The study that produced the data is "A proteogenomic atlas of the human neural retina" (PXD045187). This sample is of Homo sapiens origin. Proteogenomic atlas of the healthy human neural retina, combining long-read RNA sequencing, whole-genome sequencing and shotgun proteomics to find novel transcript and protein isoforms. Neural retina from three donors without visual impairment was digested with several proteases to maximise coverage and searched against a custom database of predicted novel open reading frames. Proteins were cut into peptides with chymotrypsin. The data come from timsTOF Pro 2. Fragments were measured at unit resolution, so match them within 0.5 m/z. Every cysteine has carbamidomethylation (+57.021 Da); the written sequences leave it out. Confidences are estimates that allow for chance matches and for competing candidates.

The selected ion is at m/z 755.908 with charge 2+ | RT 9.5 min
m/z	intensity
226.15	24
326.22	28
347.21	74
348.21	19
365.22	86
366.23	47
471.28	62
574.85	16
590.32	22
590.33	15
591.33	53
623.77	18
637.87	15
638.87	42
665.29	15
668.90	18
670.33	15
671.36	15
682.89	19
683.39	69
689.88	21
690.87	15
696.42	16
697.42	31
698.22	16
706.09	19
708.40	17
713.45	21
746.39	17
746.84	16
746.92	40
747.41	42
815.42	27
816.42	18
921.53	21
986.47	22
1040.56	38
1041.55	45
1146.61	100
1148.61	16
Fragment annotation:
y10	1146.61
b3	365.22
b3-H2O	347.21
y4	471.28
p-H2O++	746.92
b9	1040.56
b7	815.42
b5	590.32
y8	921.53
b12++	682.89
b7 13C	816.42
y6	696.42
b6-NH3	670.33
y11++	637.87
First choice: HVQPQPQPKPQVQ
Posterior probability: 99%
Modified residues: none; Elemental formula: C67H107N21O19; Monoisotopic mass: 1509.8052 Da; Intensity explained: 45%; Cleavages seen: 6 of 12; Protein: Zyxin (ZYX, Q15942); Protein positions: 223-235; Taxon: Homo sapiens; Precursor neutral mass: 1509.801 Da; Stretches of unproven order: H1-V2, P4-Q5, P6-Q7, P8-K9, P10-V12